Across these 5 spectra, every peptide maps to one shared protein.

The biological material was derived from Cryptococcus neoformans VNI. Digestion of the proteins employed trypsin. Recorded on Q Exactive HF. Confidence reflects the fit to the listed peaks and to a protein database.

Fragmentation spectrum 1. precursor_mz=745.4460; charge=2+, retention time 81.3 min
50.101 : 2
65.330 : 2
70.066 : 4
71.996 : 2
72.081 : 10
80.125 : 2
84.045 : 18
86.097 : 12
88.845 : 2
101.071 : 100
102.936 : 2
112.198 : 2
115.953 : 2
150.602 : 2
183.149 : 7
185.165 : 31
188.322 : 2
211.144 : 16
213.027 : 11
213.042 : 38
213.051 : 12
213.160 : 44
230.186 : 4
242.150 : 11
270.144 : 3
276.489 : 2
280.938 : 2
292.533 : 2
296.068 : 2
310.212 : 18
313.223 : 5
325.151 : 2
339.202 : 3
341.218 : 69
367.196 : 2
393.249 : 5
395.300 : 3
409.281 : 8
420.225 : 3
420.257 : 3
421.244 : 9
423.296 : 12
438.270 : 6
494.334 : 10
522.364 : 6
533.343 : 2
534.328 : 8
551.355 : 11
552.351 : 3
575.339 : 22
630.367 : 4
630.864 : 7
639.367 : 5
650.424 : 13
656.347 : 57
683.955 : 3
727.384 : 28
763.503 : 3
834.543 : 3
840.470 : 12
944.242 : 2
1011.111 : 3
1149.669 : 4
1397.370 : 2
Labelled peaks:
* 101.071 = imm Q
* 341.218 = b3
* 656.347 = y6
* 213.160 = b2
* 185.165 = a2
* 727.384 = y7
* 575.339 = y11++
* 310.212 = internal PLV
* 84.045 = imm Q-NH3
* 211.144 = internal PL
* 650.424 = b6
* 423.296 = internal PLVL
* 840.470 = y8
* 86.097 = imm L/I
* 551.355 = b5
* 242.150 = internal LQ
* 494.334 = internal PLVLA
* 72.081 = imm V
* 421.244 = b4-NH3
* 534.328 = b5-NH3
* 183.149 = internal PL-CO
* 438.270 = b4
* 313.223 = a3
* 639.367 = y12++
* 1149.669 = y11
* 70.066 = imm P
* 339.202 = internal LQP
* 420.257 = b4-H2O
* 834.543 = b8
* 763.503 = b7
* 533.343 = b5-H2O
Candidates, best first: {"VLQPLVLAPAQQGR": "very strong"}

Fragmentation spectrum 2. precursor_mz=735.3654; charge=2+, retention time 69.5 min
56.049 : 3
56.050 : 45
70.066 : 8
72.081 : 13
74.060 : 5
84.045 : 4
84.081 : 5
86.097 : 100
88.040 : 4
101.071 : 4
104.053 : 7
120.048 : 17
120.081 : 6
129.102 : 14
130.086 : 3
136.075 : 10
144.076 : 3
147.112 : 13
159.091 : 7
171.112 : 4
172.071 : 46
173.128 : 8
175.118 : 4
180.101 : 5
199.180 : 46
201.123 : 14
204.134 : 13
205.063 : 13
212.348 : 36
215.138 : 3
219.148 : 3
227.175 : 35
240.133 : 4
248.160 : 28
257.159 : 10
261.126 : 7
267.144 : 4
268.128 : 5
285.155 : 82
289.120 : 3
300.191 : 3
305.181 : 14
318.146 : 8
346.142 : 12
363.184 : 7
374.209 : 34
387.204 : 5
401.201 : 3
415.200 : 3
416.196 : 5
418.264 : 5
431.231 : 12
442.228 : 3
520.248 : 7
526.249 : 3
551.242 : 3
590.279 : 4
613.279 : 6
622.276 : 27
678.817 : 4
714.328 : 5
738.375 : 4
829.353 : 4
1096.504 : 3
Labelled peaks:
* 86.097 = imm L/I
* 199.180 = a2
* 227.175 = b2
* 374.209 = b3
* 248.160 = y2
* 622.276 = y11++
* 129.102 = y1-H2O
* 205.063 = internal M(ox)G
* 147.112 = y1
* 431.231 = b4
* 136.075 = imm Y
* 70.066 = imm P
* 318.146 = internal LM(ox)G
* 104.053 = imm M
* 520.248 = y9++
* 261.126 = internal LM(ox)
* 363.184 = y3
* 613.279 = y5
* 74.060 = imm T
* 714.328 = y6
* 84.081 = imm K-NH3
* 829.353 = y7
* 590.279 = y11-CH4SO++
* 678.817 = y12++
* 88.040 = imm D
* 130.086 = y1-NH3
* 1096.504 = y10
* 415.200 = internal LM(ox)GP
* 526.249 = y4
Candidates, best first: {"LLM(ox)GPIDTSYDTK": "very strong"}

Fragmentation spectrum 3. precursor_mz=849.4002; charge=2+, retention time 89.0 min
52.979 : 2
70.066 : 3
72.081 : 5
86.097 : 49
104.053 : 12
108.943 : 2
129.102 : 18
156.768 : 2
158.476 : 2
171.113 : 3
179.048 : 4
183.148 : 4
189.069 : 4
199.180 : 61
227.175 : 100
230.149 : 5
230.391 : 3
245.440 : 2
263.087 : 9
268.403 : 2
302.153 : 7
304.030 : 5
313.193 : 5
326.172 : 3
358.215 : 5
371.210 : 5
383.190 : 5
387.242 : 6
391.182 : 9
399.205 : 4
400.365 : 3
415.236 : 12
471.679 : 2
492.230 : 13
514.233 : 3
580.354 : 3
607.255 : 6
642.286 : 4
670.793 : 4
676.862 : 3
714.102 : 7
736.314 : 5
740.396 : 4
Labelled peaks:
* 227.175 = b2
* 199.180 = a2
* 86.097 = imm L/I
* 492.230 = y4
* 104.053 = imm M
* 415.236 = b4
* 391.182 = y3
* 263.087 = y2
* 302.153 = internal LMG
* 387.242 = a4
* 607.255 = y5
* 736.314 = y13++
* 358.215 = b3
* 383.190 = internal GPID
* 230.149 = internal TK
* 670.793 = y12++
* 740.396 = b7
* 399.205 = internal LMGP
* 189.069 = internal MG
* 642.286 = y11++
* 70.066 = imm P
* 326.172 = internal PID
Candidates, best first: {"LLMGPIDTSYDTKDE": "very strong"}

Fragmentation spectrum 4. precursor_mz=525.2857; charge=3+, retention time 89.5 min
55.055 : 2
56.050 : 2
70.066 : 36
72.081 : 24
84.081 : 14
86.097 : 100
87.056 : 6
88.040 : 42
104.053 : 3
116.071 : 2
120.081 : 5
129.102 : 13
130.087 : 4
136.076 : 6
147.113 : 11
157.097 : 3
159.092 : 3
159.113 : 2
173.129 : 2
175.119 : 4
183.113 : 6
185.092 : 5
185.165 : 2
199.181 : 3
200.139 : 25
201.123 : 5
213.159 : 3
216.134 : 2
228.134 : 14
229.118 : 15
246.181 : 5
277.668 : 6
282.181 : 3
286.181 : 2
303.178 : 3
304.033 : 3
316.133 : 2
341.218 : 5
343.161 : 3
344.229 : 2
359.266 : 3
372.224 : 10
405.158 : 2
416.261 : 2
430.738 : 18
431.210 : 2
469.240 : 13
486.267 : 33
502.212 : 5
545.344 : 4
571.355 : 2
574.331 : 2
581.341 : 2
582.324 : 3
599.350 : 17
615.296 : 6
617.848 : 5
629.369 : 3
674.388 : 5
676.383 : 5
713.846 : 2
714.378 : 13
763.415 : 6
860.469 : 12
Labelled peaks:
* 86.097 = imm L/I
* 88.040 = imm D
* 70.066 = imm P
* 486.267 = b5
* 200.139 = internal NL-CO
* 72.081 = imm V
* 430.738 = y7++
* 599.350 = b6
* 229.118 = internal LD
* 84.081 = imm K-NH3
* 228.134 = internal NL
* 714.378 = b7
* 469.240 = b5-NH3
* 129.102 = y1-H2O
* 860.469 = y7
* 147.113 = y1
* 372.224 = b4
* 87.056 = imm N
* 615.296 = internal PSMWI
* 763.415 = y6
* 246.181 = y2
* 676.383 = y5
* 502.212 = internal PSMW
* 201.123 = internal LD-CO
* 185.092 = internal PS
* 545.344 = y4
* 130.087 = y1-NH3
* 582.324 = b6-NH3
* 157.097 = internal GV
* 104.053 = imm M
* 159.092 = imm W
* 359.266 = y3
* 213.159 = internal IV
* 343.161 = internal NLD
* 185.165 = internal IV-CO
* 405.158 = internal SMW
* 316.133 = internal PSM
* 344.229 = a4
* 431.210 = internal MWI
* 216.134 = b2
* 571.355 = a6
* 581.341 = b6-H2O
Candidates, best first: {"KSGVNLDPSMWIVK": "very strong"}

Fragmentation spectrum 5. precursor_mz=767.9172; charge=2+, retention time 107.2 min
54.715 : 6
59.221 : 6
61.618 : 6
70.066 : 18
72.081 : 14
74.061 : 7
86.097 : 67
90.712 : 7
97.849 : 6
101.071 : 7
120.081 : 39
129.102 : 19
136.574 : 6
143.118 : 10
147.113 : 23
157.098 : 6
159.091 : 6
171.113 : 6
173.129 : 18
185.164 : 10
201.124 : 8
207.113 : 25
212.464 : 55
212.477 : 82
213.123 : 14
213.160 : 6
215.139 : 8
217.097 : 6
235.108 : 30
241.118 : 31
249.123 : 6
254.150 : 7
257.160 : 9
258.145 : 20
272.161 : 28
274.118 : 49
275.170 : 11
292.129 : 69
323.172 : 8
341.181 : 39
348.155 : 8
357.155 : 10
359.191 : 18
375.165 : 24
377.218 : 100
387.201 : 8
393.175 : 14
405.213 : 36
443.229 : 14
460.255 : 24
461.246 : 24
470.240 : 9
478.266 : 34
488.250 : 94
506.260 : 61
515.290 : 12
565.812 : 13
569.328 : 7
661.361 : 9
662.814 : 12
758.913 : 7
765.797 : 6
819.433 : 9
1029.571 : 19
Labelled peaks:
* 377.218 = a4
* 488.250 = b5-H2O
* 292.129 = b3
* 86.097 = imm L/I
* 506.260 = b5
* 274.118 = b3-H2O
* 120.081 = imm F
* 405.213 = b4
* 478.266 = a5
* 235.108 = b2
* 272.161 = internal GLT
* 207.113 = a2
* 461.246 = y3
* 147.113 = y1
* 258.145 = y2-NH3
* 129.102 = y1-H2O
* 1029.571 = y9
* 359.191 = internal SGLT
* 70.066 = imm P
* 173.129 = internal SL-CO
* 565.812 = y10++
* 515.290 = y9++
* 275.170 = y2
* 143.118 = internal GL-CO
* 661.361 = y5
* 819.433 = y7
* 257.160 = y2-H2O
* 387.201 = b4-H2O
* 215.139 = internal LT
* 201.124 = internal SL
* 74.061 = imm T
* 569.328 = internal PLGTSL
* 254.150 = internal GLT-H2O
* 101.071 = imm Q
* 758.913 = precursor-H2O++
* 217.097 = b2-H2O
* 171.113 = internal GL
* 159.091 = imm W
Candidates, best first: {"FSGLTPLGTSLWQK": "very strong"}

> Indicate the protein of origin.
VWFA domain-containing protein (CNAG_02585, J9VI43).

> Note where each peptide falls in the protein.
FSGLTPLGTSLWQK (336-349), VLQPLVLAPAQQGR (350-363), KSGVNLDPSMWIVK (453-466), LLMGPIDTSYDTK (467-479), LLMGPIDTSYDTKDE (467-481).

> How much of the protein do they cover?
The peptides cover 57 of the 481 residues, i.e. 12%.